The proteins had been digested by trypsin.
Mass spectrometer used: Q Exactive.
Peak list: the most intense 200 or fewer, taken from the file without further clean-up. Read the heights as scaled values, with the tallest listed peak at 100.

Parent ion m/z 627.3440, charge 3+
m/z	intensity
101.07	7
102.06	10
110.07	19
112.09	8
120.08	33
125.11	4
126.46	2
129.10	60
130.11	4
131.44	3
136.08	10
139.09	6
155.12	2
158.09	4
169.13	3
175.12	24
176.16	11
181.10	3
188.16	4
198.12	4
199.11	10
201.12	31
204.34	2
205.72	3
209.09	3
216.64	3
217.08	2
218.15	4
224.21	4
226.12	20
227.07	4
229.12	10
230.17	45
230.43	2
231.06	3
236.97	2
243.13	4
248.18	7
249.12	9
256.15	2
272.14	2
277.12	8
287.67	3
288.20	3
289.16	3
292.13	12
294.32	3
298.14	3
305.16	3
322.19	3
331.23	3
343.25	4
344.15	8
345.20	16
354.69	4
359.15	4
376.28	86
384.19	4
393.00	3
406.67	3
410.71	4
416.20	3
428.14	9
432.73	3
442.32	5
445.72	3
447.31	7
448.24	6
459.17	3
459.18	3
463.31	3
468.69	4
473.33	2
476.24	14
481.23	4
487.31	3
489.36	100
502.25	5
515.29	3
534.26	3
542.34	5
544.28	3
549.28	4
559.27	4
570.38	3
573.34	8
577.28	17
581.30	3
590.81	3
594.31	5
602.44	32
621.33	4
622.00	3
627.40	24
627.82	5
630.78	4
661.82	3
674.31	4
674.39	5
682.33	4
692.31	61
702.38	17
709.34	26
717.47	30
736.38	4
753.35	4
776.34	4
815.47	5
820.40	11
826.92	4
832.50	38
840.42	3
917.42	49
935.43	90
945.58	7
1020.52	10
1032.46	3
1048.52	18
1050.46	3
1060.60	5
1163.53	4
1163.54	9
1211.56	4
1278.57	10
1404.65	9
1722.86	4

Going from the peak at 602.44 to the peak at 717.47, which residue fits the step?
The distance between the peaks is 115.03, which fits the residue mass of aspartate (D), 115.03.

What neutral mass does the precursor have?
The value is 1879.010 Da, the product of (m/z − 1.00728) and 3.

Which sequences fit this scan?
DMTDK(tmt)DIDDILK(tmt)
Conf.: very strong

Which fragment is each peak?
internal DI-CO = 201.12, internal TD = 217.08, internal DI = 229.12, whole tag = 230.17, internal DD = 231.06, internal DID = 344.15, y_1 = 376.28, b_5++ = 410.71, internal DIDD = 459.17, y_2 = 489.36, y_3 = 602.44, p-H2O+++ = 621.33, b_9-H2O++ = 630.78, y_4 = 717.47, y_5-NH3 = 815.47, b_5 = 820.40, y_5 = 832.50, b_6-H2O = 917.42, b_6 = 935.43, y_6 = 945.58, a_7 = 1020.52, b_7 = 1048.52, y_7 = 1060.60, b_8 = 1163.54, b_9 = 1278.57

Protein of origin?
Sodium/potassium-transporting ATPase subunit alpha (NEMVEDRAFT_v1g245490, A7SII2), residues 708 to 719.

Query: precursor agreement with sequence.
Calculated m/z 627.3411 implies an error of +4.6 ppm.

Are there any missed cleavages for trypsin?
The enzyme failed to cut after K5, giving a count of 1.